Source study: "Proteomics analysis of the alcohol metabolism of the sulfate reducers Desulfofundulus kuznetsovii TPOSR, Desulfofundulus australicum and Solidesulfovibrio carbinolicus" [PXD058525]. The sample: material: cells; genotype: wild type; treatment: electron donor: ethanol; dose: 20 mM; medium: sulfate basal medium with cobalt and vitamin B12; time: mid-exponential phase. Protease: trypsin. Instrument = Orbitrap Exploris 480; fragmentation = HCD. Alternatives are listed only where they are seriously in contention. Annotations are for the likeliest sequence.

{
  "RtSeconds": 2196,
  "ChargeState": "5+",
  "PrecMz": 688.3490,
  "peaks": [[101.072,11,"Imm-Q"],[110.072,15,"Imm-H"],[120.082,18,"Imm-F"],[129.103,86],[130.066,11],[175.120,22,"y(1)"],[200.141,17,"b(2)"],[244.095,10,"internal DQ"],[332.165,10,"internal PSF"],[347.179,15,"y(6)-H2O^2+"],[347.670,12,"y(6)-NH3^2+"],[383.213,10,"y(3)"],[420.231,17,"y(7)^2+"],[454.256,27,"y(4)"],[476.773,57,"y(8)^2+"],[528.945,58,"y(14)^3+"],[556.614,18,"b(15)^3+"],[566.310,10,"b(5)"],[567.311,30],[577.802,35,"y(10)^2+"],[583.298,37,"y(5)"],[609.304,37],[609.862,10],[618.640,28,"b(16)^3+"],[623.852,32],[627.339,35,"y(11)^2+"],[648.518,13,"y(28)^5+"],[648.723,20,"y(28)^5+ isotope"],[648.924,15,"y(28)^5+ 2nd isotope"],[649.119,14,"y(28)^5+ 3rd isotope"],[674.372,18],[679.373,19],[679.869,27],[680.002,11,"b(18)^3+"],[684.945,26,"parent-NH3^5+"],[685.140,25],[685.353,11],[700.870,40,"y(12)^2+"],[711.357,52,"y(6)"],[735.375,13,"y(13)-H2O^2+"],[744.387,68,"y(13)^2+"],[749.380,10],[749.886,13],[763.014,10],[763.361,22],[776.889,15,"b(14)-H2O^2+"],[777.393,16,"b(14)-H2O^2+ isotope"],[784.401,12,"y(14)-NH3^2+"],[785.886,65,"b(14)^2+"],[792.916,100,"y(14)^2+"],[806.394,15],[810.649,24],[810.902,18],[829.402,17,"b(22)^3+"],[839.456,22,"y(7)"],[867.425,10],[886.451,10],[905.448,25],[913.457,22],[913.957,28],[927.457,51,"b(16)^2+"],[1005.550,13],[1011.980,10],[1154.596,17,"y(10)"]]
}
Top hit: AKHQTPLLDQLETGPWPSFVSDIKQEAAHR plus a calcium ion in place of two protons (+37.947 Da), site not determined
Reliability: fairly confident, 90%
Protein: Dissimilatory-type sulfite reductase subunit alpha (dsrA, A0A4P6I528) | Position in protein: 2-31